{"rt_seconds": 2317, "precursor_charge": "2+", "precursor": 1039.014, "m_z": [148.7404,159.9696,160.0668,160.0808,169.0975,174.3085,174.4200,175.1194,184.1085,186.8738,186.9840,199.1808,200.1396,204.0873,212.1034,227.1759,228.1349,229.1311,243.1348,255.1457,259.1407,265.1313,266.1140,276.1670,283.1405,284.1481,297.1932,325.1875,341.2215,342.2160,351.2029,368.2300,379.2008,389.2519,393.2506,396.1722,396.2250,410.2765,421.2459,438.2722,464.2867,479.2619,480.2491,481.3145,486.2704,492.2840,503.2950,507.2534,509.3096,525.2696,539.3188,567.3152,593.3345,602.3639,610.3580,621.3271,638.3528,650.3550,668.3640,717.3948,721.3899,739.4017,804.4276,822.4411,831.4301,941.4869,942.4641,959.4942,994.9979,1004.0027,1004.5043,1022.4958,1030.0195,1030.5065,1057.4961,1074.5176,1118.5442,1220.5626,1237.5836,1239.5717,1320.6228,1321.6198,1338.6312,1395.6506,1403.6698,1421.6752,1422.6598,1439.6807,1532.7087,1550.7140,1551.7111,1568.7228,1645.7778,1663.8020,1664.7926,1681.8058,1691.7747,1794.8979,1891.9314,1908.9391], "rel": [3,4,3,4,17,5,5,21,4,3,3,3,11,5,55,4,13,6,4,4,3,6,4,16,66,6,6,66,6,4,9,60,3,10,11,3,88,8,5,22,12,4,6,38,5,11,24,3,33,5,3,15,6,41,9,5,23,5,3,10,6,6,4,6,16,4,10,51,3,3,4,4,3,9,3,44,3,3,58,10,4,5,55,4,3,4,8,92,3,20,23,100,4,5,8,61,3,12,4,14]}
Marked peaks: 175.1194 -> y1+ +R; 276.1670 -> y2+ +T; 389.2519 -> y3+ +L; 503.2950 -> y4+ +N; 602.3639 -> y5+ +V; 717.3948 -> y6+ +D; 831.4301 -> y7+ +N; 959.4942 -> y8+ +Q; 1074.5176 -> y9+ +D; 1237.5836 -> y10+ +Y; 1338.6312 -> y11+ +T; 1439.6807 -> y12+ +T; 1568.7228 -> y13+ +E; 1681.8058 -> y14+ +L; 1794.8979 -> y15+ +L; 1908.9391 -> y16+ +N; 169.0975 -> b2+ +AP; 283.1405 -> b3+ +N; 396.2250 -> b4+ +L; 509.3096 -> b5+ +L; 638.3528 -> b6+ +E; 739.4017 -> b7+ +T; 1118.5442 -> b10+ +TYD; 259.1407 -> y2-NH3+; 486.2704 -> y4-NH3+; 941.4869 -> y8-H2O+; 942.4641 -> y8-NH3+; 1057.4961 -> y9-NH3+; 1220.5626 -> y10-NH3+; 1320.6228 -> y11-H2O+; 1421.6752 -> y12-H2O+; 1422.6598 -> y12-NH3+; 1550.7140 -> y13-H2O+; 1663.8020 -> y14-H2O+; 1664.7926 -> y14-NH3+; 265.1313 -> b3-H2O+; 266.1140 -> b3-NH3+; 379.2008 -> b4-NH3+; 492.2840 -> b5-NH3+; 621.3271 -> b6-NH3+; 721.3899 -> b7-H2O+; 822.4411 -> b8-H2O+; 255.1457 -> a3+; 368.2300 -> a4+; 481.3145 -> a5+; 610.3580 -> a6+; 1030.0195 -> precursor-H2O++; 1030.5065 -> precursor-NH3++; 184.1085 -> int(PN-CO); 199.1808 -> int(LL-CO); 200.1396 -> int(NL-CO); 212.1034 -> int(PN); 227.1759 -> int(LL); 228.1349 -> int(NL); 243.1348 -> int(LE); 325.1875 -> int(PNL); 341.2215 -> int(NLL); 438.2722 -> int(PNLL); 567.3152 -> int(PNLLE); 668.3640 -> int(PNLLET); 1321.6198 -> y11-H2O+ iso1; 1551.7111 -> y13-H2O+ iso1
Peptide: APNLLETTYDQNDVNLTR
Match confidence: 0.99
Formula: C88H141N25O33
Monoisotopic mass: 2076.0124 Da
Explained intensity: 88%
Measured neutral mass: 2076.013 Da
Order taken from the database: A1-P2

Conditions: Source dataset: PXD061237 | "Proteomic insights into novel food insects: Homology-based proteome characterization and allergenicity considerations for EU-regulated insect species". Conditions of this sample: material: dried whole insect powder. Peptides were generated by digestion with trypsin. Spectra were acquired on Q Exactive HF.